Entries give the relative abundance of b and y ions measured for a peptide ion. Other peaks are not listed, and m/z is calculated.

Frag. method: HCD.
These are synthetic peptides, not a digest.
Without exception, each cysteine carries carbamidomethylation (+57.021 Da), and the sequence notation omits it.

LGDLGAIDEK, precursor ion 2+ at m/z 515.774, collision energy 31
147.113 <6>[y1]  171.113 <25>[b2]  276.155 <23>[y2]  286.140 <90>[b3]  391.182 <25>[y3]  399.224 <3>[b4]  456.245 <2>[b5]  504.266 <16>[y4]
527.282 <6>[b6]  575.304 <14>[y5]  632.325 <100>[y6]  745.409 <33>[y7]  755.393 <2>[b8]  860.436 <36>[y8]  917.457 <76>[y9]

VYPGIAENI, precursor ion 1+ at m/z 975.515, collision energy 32
246.145 <10>[y2]  263.139 <8>[b2]  375.187 <2>[y3]  417.213 <6>[b4]  446.225 <4>[y4]  530.297 <6>[b5]  559.309 <1>[y5]  601.334 <4>[b6]
616.330 <1>[y6]  713.383 <100>[y7]  730.377 <3>[b7]  844.420 <2>[b8]  876.446 <6>[y8]

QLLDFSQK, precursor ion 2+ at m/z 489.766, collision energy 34
147.113 <29>[y1]  242.150 <12>[b2]  275.171 <19>[y2]  355.234 <4>[b3]  362.203 <53>[y3]  369.195 <3>[y6 2+]  509.272 <79>[y4]  624.299 <100>[y5]
704.361 <2>[b6]  737.383 <78>[y6]  832.420 <3>[b7]  850.467 <9>[y7]

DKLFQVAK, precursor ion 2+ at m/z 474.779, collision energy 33
147.113 <37>[y1]  218.150 <31>[y2]  244.129 <25>[b2]  317.218 <28>[y3]  357.213 <16>[b3]  401.727 <43>[b7 2+]  417.266 <14>[y7 2+]  445.277 <11>[y4]
504.282 <4>[b4]  592.345 <66>[y5]  632.340 <5>[b5]  705.429 <75>[y6]  731.409 <6>[b6]  802.446 <100>[b7]

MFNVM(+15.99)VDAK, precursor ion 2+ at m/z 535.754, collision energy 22
147.113 <4>[y1]  218.150 <16>[y2]  279.116 <49>[b2]  333.177 <6>[y3]  393.159 <17>[b3]  396.700 <7>[y7 2+]  432.245 <7>[y4]  470.234 <19>[y8 2+]
492.228 <7>[b4]  579.281 <24>[y5]  639.263 <3>[b5]  678.349 <22>[y6]  738.331 <3>[b6]  792.392 <100>[y7]  853.358 <7>[b7]  924.395 <2>[b8]
939.460 <30>[y8]

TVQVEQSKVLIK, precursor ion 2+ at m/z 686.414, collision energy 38
147.113 <97>[y1]  201.123 <100>[b2]  260.197 <44>[y2]  329.182 <78>[b3]  373.281 <25>[y3]  472.349 <25>[y4]  472.792 <9>[y8 2+]  557.293 <9>[b5]
586.356 <6>[y10 2+]  600.444 <16>[y5]  687.476 <25>[y6]  772.384 <9>[b7]  815.535 <19>[y7]  944.578 <59>[y8]  999.547 <16>[b9]  1043.646 <38>[y9]
1112.631 <9>[b10]  1171.704 <22>[y10]

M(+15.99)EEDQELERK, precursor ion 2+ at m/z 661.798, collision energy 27
147.113 <15>[y1]  277.085 <75>[b2]  303.214 <72>[y2]  401.725 <5>[y6 2+]  406.128 <58>[b3]  432.257 <32>[y3]  459.238 <9>[y7 2+]  521.155 <77>[b4]
523.759 <41>[y8 2+]  545.341 <50>[y4]  588.281 <11>[y9 2+]  588.745 <29>[b9 2+]  649.213 <10>[b5]  674.383 <38>[y5]  778.256 <19>[b6]  802.442 <100>[y6]
891.340 <7>[b7]  917.469 <80>[y7]  1020.383 <10>[b8]  1046.511 <84>[y8]  1175.554 <16>[y9]  1176.484 <20>[b9]

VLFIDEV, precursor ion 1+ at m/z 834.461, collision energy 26
213.160 <15>[b2]  360.228 <100>[b3]  362.156 <17>[y3]  473.312 <52>[b4]  475.240 <33>[y4]  588.339 <60>[b5]  622.308 <56>[y5]  717.382 <84>[b6]

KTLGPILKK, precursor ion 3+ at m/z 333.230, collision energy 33
147.113 <62>[y1]  230.150 <9>[b2]  275.208 <91>[y2]  299.718 <19>[y5 2+]  328.229 <9>[y6 2+]  343.234 <6>[b3]  388.292 <78>[y3]  400.255 <100>[b4]
497.308 <12>[b5]  501.376 <31>[y4]  598.429 <19>[y5]  655.450 <56>[y6]  768.534 <3>[y7]

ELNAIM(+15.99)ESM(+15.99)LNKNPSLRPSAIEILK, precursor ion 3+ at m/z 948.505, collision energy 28
147.113 <78>[y1]  243.134 <22>[b2]  260.197 <56>[y2]  357.177 <56>[b3]  373.281 <33>[y3]  428.214 <100>[b4]  541.298 <22>[b5]  662.403 <44>[y12 2+]
688.333 <33>[b6]  719.425 <33>[y13 2+]  897.036 <22>[y16 2+]  1014.070 <44>[y18 2+]  1078.591 <67>[y19 2+]  1152.109 <67>[y20 2+]  1292.659 <33>[b23 2+]  1323.799 <22>[y12]

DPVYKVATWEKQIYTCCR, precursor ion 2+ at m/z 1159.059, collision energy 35
175.119 <28>[y1]  213.087 <50>[b2]  312.155 <100>[b3]  335.150 <7>[y2]  475.219 <29>[b4]  495.180 <9>[y3]  596.228 <14>[y4]  603.314 <5>[b5]
702.382 <21>[b6]  759.291 <26>[y5]  773.419 <5>[b7]  808.371 <4>[y12 2+]  872.375 <16>[y6]  921.953 <5>[y14 2+]  1000.434 <16>[y7]  1128.529 <22>[y8]